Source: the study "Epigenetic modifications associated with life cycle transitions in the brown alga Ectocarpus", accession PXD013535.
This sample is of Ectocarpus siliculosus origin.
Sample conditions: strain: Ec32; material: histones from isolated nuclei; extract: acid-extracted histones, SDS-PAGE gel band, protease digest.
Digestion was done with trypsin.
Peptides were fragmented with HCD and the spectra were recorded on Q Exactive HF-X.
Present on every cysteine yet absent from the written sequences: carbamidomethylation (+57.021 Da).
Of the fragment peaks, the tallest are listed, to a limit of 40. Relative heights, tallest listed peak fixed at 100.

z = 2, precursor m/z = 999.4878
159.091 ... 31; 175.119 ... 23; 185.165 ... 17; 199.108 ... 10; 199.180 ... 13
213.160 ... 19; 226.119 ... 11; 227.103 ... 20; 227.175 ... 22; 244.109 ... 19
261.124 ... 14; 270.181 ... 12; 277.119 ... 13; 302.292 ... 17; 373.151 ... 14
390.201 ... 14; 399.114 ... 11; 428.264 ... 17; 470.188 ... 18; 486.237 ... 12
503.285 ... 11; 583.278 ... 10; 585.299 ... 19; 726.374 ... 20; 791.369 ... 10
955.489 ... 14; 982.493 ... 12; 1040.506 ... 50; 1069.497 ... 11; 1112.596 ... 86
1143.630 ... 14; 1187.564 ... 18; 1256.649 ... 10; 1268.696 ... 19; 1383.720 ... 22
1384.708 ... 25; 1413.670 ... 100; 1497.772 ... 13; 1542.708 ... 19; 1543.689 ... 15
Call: VLGWEPEFPSIEEYFR
Certainty: strong
PTMs: none
Mass error: +2.0 ppm
Bonds covered: 7 of 15
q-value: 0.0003
Protein match: Contains domains for prephenate dehydrogenase and nucleoside-diphosphate-sugar epimerases (TyrA/WcaG, D7FTF3)
Position in protein: 264-279
Stretches of unproven order: V1-L2, P6-E7, P9-F15
Fragment assignments:
1413.670,y11
1040.506,y8
159.091,imm W
175.119,y1
1542.708,y12
213.160,b2
585.299,b5
1187.564,y9
185.165,a2
373.151,internal-GWE
486.237,internal-LGWE
270.181,b3